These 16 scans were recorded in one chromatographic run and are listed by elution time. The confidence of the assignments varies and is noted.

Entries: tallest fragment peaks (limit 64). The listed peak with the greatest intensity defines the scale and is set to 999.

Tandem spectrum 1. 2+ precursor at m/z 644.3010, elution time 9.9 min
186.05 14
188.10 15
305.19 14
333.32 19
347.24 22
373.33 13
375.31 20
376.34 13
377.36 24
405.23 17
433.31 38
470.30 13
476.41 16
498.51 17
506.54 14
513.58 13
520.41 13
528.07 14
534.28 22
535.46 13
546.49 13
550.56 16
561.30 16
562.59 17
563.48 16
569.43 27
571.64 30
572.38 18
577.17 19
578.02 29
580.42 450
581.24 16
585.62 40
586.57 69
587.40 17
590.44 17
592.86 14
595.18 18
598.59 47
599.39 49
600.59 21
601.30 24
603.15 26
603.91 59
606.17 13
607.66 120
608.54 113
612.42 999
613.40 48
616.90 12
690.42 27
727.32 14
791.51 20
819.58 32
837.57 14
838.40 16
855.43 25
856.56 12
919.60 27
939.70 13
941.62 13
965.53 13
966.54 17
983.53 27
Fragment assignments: y6 855.43, b1 433.31, b3 690.42, b4 819.58, a4 791.51, y6 isotope 856.56
Best candidate: [iTRAQ8plex]-QQEEM[Oxidation]M[Oxidation]R 0.70

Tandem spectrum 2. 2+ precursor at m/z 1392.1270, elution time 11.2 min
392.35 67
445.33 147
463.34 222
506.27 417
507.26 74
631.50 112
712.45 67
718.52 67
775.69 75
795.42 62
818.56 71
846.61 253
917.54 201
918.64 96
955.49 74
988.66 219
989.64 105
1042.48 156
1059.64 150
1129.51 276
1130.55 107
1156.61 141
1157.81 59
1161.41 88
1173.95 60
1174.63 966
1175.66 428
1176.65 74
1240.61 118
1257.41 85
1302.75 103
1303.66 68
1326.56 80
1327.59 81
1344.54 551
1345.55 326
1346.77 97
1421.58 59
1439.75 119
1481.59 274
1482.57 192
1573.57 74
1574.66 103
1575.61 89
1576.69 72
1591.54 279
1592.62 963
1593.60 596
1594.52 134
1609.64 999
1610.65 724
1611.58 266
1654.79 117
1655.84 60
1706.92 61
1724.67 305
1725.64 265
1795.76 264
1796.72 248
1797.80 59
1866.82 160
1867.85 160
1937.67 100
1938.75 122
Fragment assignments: y4 506.27, y7 795.42, y8 955.49, y9 1042.48, y10 1129.51, y11 1257.41, y12 1344.54, y13 1481.59, y14 1609.64, y15 1724.67, y16 1795.76, y17 1866.82, b1 392.35, b2 463.34, b4 631.50, b5 718.52, b7 846.61, b8 917.54, b9 988.66, b10 1059.64, b11 1174.63, b12 1302.75, b13 1439.75, b15 1654.79, y12-H2O 1326.56, y12-NH3 1327.59, y14-NH3 1592.62, b2-H2O 445.33, b11-H2O 1156.61, a7 818.56, b23^2+ or y11-NH3 1240.61, y4 isotope 507.26, b8 isotope 918.64, b9 isotope 989.64, y10 isotope 1130.55, b11 isotope 1175.66, b12 isotope 1303.66, y12 isotope 1345.55, y13 isotope 1482.57, y14-NH3 isotope 1593.60, y14 isotope 1610.65, b15 isotope 1655.84, y15 isotope 1725.64, y16 isotope 1796.72, y17 isotope 1867.85
Best candidate: [iTRAQ8plex]-SAPASGAAAADQHSQSSC[Carbamidomethyl]SSDTTER 0.99
PTMs: an iTRAQ 8-plex tag on the N-terminus and carbamidomethylation on C18
Monoisotopic mass: 2782.2367 Da
Bond coverage: 17 of 24
Residues whose order the peaks leave open: P3-A4, G6-A7, S19-D21, T22-R25

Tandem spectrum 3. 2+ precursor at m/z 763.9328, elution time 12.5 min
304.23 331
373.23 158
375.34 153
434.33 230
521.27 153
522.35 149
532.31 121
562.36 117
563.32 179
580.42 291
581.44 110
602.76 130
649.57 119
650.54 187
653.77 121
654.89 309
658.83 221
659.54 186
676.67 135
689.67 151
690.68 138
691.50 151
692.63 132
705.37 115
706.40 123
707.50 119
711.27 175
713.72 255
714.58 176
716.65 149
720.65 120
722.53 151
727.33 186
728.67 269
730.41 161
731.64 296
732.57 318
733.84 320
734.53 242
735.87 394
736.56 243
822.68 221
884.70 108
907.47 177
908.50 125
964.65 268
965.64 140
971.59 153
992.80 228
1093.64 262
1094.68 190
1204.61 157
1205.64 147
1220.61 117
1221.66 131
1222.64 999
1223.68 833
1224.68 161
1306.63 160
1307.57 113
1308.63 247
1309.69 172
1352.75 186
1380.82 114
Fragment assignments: y2 304.23, y4 532.31, y5 964.65, y6 1093.64, b1 434.33, b2 563.32, b6 1352.75, y5 isotope 965.64
Best candidate: [iTRAQ8plex]-EEK[iTRAQ8plex]VEER 0.75; else [iTRAQ8plex]-K[iTRAQ8plex]VEEEER 0.10

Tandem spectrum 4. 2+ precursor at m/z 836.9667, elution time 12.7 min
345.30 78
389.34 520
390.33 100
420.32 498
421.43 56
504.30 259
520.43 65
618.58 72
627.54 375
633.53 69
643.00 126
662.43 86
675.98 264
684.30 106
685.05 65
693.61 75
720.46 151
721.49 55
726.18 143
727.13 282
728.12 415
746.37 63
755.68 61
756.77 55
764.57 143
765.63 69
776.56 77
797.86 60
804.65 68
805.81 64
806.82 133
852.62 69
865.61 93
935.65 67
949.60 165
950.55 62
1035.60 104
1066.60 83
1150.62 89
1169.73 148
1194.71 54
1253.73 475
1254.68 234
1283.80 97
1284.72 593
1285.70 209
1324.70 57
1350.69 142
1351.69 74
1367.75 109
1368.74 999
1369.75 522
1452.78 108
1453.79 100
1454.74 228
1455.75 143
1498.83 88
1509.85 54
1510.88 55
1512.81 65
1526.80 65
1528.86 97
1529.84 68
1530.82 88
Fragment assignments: y3 389.34, y4 504.30, y5 633.53, y6 720.46, y8 1253.73, y8^2+ 627.54, b1 420.32, b2 852.62, b5 1169.73, b6 1284.72, b6^2+ 643.00, b7^2+ 693.61, b8 1498.83, y8-H2O^2+ 618.58, b3-H2O 935.65, b7-H2O 1367.75, b7-NH3 1368.74, y3 isotope 390.33, b1 isotope 421.43, y6 isotope 721.49, y8 isotope 1254.68, b6 isotope 1285.70, b7-NH3 isotope 1369.75
Best candidate: [iTRAQ8plex]-DK[iTRAQ8plex]TSEDTIR 0.99
PTMs: an iTRAQ 8-plex tag on the N-terminus and an iTRAQ 8-plex tag on K2
Monoisotopic mass: 1671.9253 Da
Bond coverage: 8 of 8
Residues whose order the peaks leave open: none

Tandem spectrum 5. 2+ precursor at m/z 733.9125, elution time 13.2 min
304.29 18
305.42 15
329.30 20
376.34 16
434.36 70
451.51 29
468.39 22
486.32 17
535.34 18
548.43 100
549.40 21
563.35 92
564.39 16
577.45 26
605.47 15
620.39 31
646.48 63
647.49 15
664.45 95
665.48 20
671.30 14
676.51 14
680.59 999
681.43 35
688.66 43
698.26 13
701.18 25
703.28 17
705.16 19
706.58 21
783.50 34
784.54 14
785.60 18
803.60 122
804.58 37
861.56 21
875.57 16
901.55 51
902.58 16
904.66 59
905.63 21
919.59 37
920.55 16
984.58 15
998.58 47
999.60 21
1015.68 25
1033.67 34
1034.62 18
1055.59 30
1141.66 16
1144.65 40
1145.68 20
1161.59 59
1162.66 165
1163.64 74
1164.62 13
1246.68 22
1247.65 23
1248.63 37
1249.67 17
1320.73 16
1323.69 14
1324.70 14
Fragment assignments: y1 451.51, y2 548.43, y4 706.58, y5 803.60, y6 904.66, y7 1033.67, b2 563.35, b3 664.45, b6 919.59, y4-H2O 688.66, y7-H2O 1015.68, b3-H2O 646.48, b6-H2O 901.55, b7-H2O 998.58, y2 isotope 549.40, b2 isotope 564.39, b3-H2O isotope 647.49, b3 isotope 665.48, y5 isotope 804.58, b6-H2O isotope 902.58, y6 isotope 905.63, b6 isotope 920.55, y7 isotope 1034.62
Best candidate: [iTRAQ8plex]-EETPGTPK[iTRAQ8plex] 0.85
PTMs: an iTRAQ 8-plex tag on the N-terminus and an iTRAQ 8-plex tag on K8
Monoisotopic mass: 1465.8238 Da
Bond coverage: 6 of 7
Residues whose order the peaks leave open: G5-T6

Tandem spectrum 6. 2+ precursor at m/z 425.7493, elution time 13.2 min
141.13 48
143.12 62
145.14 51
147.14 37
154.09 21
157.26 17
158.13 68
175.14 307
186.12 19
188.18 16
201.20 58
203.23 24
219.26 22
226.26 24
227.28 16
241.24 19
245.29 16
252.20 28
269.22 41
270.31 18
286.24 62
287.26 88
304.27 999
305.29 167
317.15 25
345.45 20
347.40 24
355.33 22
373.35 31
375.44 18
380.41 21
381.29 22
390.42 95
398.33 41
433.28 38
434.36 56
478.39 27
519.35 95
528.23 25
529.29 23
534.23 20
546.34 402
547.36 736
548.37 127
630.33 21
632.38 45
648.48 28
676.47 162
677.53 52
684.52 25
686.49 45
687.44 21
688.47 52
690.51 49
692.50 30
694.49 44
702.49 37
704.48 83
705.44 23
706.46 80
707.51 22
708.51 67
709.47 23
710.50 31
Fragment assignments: nothing assigned
Best candidate: no confident match

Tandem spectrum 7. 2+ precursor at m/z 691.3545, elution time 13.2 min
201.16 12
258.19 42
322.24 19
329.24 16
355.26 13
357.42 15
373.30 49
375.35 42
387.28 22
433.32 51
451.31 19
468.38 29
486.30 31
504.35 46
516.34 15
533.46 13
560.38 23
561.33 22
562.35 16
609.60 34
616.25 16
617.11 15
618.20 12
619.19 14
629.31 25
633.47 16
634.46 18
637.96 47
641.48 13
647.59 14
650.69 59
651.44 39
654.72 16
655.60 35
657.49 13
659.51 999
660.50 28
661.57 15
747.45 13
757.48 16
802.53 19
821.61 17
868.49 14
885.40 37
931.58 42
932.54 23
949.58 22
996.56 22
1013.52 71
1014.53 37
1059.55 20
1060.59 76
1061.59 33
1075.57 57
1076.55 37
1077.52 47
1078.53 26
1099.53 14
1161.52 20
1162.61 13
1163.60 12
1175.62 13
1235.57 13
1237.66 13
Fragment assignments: y7 949.58, b5 931.58, b6 1060.59, b6 isotope 1061.59
Best candidate: [iTRAQ8plex]-QQQLEEM[Oxidation]R 0.90
PTMs: an iTRAQ 8-plex tag on the N-terminus and oxidation on M7
Monoisotopic mass: 1380.6974 Da
Bond coverage: 3 of 7
Residues whose order the peaks leave open: Q2-E5, M7-R8

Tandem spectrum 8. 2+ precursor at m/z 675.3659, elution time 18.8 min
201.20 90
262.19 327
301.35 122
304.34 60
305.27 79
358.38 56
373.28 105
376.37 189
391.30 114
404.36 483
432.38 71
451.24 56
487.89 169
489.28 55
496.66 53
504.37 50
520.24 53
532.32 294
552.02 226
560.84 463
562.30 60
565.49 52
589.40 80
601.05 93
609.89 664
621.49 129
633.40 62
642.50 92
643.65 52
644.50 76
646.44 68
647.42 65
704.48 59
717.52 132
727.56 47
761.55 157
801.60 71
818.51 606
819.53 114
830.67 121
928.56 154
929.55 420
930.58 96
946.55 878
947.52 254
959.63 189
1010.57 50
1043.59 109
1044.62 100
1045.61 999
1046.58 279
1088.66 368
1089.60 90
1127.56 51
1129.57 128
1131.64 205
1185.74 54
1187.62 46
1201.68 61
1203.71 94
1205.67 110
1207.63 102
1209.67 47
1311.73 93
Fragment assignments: y2 262.19, y3 391.30, y4 520.24, y5 633.40, y6 704.48, y7 761.55, y8 818.51, y9 946.55, b1 404.36, b2 532.32, b3 589.40, b4 646.44, b5 717.52, b6 830.67, b7 959.63, b8 1088.66, y3-H2O 373.28, y8-NH3 801.60, y9-H2O 928.56, y9-NH3 929.55, a1 376.37, a2 504.37, y8 isotope 819.53, y9-NH3 isotope 930.58, y9 isotope 947.52, b8 isotope 1089.60
Best candidate: [iTRAQ8plex]-VQGGALEESR 0.99
PTMs: an iTRAQ 8-plex tag on the N-terminus
Monoisotopic mass: 1348.7253 Da
Bond coverage: 8 of 9
Residues whose order the peaks leave open: S9-R10

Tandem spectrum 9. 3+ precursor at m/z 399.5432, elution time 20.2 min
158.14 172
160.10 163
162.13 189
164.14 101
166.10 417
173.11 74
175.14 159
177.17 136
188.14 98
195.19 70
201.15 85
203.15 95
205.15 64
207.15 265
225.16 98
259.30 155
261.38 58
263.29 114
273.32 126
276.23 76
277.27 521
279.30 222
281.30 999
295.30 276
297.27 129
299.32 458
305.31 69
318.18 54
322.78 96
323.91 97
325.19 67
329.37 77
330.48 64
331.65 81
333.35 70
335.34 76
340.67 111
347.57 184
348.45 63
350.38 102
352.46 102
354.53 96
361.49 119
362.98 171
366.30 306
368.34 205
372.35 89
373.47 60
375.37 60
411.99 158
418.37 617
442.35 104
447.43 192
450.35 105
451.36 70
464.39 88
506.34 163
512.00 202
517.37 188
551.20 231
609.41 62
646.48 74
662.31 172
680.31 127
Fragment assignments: y1 175.14, y2 335.34, y3 464.39, y4 551.20, y4^2+ 276.23, y5 680.31, y5^2+ 340.67, b1 418.37, b2 517.37, b3 646.48, b6^2+ 512.00, y1-NH3 158.14, y2-NH3 318.18
Best candidate: [iTRAQ8plex]-LVESEC[Carbamidomethyl]R 0.85
PTMs: an iTRAQ 8-plex tag on the N-terminus and carbamidomethylation on C6
Monoisotopic mass: 1195.6174 Da
Bond coverage: 6 of 6
Residues whose order the peaks leave open: none

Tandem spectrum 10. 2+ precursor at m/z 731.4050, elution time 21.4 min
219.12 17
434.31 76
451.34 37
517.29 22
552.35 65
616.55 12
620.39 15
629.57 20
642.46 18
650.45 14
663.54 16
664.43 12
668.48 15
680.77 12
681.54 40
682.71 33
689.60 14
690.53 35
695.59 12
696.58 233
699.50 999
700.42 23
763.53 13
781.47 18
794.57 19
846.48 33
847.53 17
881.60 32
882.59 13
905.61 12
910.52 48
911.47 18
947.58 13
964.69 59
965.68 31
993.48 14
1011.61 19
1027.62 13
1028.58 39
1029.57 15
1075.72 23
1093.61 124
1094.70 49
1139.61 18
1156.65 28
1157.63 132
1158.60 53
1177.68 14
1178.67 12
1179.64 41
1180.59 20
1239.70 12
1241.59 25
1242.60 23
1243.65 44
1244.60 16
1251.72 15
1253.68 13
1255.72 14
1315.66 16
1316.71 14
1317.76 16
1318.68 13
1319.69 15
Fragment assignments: y1 451.34, y2 552.35, y3 681.54, y5 881.60, y6 1028.58, b5 910.52, y5 isotope 882.59, b5 isotope 911.47, y6 isotope 1029.57
Best candidate: [iTRAQ8plex]-EM[Oxidation]SLETK[iTRAQ8plex] 0.90
PTMs: an iTRAQ 8-plex tag on the N-terminus, oxidation on M2 and an iTRAQ 8-plex tag on K7
Monoisotopic mass: 1460.8006 Da
Bond coverage: 5 of 6
Residues whose order the peaks leave open: S3-L4

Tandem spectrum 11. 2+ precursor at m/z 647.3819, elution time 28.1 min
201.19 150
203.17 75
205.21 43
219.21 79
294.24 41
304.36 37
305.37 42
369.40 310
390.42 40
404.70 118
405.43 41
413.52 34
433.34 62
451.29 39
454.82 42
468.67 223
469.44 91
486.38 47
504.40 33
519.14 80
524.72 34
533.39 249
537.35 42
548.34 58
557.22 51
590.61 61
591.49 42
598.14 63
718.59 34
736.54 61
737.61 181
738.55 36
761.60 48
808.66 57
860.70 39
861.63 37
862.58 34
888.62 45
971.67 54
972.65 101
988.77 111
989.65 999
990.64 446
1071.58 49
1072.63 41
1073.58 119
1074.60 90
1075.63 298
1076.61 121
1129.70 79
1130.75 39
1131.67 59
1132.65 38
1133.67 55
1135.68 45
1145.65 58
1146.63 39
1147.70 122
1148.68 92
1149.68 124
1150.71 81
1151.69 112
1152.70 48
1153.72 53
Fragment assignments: nothing assigned
Best candidate: no peptide assigned

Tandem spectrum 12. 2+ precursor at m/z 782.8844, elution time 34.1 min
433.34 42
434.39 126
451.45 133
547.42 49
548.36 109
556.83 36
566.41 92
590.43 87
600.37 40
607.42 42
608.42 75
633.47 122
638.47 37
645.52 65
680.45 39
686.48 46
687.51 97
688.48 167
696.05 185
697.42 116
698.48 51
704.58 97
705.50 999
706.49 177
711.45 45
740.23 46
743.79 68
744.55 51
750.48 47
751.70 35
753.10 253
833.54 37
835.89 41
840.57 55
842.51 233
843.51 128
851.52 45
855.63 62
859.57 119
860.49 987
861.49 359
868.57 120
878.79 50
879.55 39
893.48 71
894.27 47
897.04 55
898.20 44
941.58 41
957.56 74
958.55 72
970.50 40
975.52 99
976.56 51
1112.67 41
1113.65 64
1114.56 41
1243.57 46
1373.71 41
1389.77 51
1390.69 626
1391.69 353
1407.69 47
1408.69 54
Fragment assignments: y4 600.37, y5 697.42, y6 860.49, y7 975.52, y8^2+ 566.41, b1 434.39, b2 590.43, b3 705.50, b4 868.57, b6 1112.67, b8 1390.69, b8^2+ 696.05, y5-NH3 680.45, y6-H2O 842.51, y7-H2O 957.56, y8-H2O 1113.65, b3-H2O 687.51, b3-NH3 688.48, b4-NH3 851.52, b8-NH3 1373.71, a4 840.57, y5 isotope 698.48, b3 isotope 706.49, y6 isotope 861.49, y7 isotope 976.56, b8 isotope 1391.69
Best candidate: [iTRAQ8plex]-ERDYPFYDR 0.99
PTMs: an iTRAQ 8-plex tag on the N-terminus
Monoisotopic mass: 1563.7625 Da
Bond coverage: 7 of 8
Residues whose order the peaks leave open: Y7-D8

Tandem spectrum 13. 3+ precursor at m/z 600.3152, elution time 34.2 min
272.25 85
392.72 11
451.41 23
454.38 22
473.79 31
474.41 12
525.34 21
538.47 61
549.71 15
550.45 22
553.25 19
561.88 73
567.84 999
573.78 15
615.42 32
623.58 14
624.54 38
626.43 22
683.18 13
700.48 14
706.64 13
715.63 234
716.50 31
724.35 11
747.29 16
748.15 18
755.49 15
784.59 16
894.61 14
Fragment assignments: y7^3+ 272.25
Best candidate: [iTRAQ8plex]-EAGGAQPAPPC[Carbamidomethyl]ARGR 0.45; else [iTRAQ8plex]-FPEEHAMDSK[iTRAQ8plex] 0.10

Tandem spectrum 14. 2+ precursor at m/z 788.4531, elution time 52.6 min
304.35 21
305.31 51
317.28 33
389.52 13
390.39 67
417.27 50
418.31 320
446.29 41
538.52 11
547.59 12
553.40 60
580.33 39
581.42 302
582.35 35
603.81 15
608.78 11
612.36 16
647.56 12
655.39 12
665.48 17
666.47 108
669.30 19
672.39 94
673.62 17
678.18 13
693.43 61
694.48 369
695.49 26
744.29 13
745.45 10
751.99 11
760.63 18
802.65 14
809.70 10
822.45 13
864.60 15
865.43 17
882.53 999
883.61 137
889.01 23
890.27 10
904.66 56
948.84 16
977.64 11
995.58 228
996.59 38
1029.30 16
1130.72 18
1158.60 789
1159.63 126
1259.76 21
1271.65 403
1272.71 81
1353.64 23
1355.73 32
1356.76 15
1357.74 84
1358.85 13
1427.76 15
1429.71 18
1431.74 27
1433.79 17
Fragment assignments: y3 317.28, y4 446.29, y6 672.39, y8 882.53, y9 995.58, y10 1158.60, b1 418.31, b2 581.42, b3 694.48, b5 904.66, b7 1130.72, b8 1259.76, a1 390.39, a2 553.40, a3 666.47, b2 isotope 582.35, b3 isotope 695.49, y8 isotope 883.61, y9 isotope 996.59, y10 isotope 1159.63
Best candidate: [iTRAQ8plex]-IYIPLPEEAAR 0.99
PTMs: an iTRAQ 8-plex tag on the N-terminus
Monoisotopic mass: 1574.8975 Da
Bond coverage: 6 of 10
Residues whose order the peaks leave open: P4-L5, P6-E7, A9-R11

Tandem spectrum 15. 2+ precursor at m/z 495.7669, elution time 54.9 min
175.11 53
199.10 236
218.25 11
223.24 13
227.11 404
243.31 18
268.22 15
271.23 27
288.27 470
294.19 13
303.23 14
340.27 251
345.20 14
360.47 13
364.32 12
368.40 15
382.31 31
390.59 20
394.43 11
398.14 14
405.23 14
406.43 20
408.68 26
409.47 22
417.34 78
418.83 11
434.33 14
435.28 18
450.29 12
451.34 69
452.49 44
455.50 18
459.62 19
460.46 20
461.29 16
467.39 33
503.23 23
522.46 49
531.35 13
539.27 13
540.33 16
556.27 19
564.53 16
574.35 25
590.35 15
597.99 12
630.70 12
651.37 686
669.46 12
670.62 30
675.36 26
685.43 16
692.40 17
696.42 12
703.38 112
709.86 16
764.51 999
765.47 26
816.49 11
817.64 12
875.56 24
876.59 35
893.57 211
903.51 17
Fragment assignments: nothing assigned
Best candidate: no confident match

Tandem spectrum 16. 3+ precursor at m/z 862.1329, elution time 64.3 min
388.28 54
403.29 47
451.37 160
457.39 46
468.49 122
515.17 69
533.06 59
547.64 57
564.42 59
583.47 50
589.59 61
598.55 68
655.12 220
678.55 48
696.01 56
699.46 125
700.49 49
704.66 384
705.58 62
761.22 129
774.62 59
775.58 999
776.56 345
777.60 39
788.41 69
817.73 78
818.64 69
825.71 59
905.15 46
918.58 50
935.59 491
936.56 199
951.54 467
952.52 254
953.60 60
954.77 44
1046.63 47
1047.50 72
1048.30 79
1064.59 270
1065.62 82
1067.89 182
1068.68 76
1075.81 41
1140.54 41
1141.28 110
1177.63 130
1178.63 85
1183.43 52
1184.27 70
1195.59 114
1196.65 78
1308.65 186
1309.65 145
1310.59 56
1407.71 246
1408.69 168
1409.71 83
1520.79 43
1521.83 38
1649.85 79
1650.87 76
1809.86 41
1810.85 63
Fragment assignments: y1 451.37, y2 564.42, y3 678.55, y4 775.58, y4^2+ 388.28, y5 935.59, y5^2+ 468.49, y6 1064.59, y7 1177.63, y11^2+ 817.73, b7 951.54, b9 1195.59, b9^2+ 598.55, b10 1308.65, b10^2+ 655.12, b11 1407.71, b11^2+ 704.66, b12 1520.79, b12^2+ 761.22, b13 1649.85, b13^2+ 825.71, b14 1809.86, b17^2+ 1067.89, y5-NH3 918.58, y6-H2O 1046.63, y6-NH3 1047.50, b4-H2O 515.17, y4 isotope 776.56, y5 isotope 936.56, b7 isotope 952.52, y6 isotope 1065.62, y7 isotope 1178.63, b9 isotope 1196.65, b10 isotope 1309.65, b11 isotope 1408.69, b12 isotope 1521.83, b13 isotope 1650.87
Best candidate: [Acetyl]-M[Oxidation]ETLYRVPFLVLEC[Carbamidomethyl]PNLK[iTRAQ8plex] 0.99
PTMs: acetylation on the N-terminus, oxidation on M1, carbamidomethylation on C14 and an iTRAQ 8-plex tag on K18
Monoisotopic mass: 2583.3748 Da
Bond coverage: 10 of 17
Residues whose order the peaks leave open: M1-V7, P8-F9

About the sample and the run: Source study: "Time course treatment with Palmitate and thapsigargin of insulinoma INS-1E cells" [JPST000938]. Taxon: Rattus rattus. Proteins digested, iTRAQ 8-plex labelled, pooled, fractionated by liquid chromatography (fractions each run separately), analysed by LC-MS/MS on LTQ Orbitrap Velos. The sample: material: INS-1E insulinoma cells; strain: INS-1E. Proteolytic enzyme: trypsin. Which instrument and fragmentation? LTQ Orbitrap Velos and CID. Fragment tolerance: 0.5 m/z.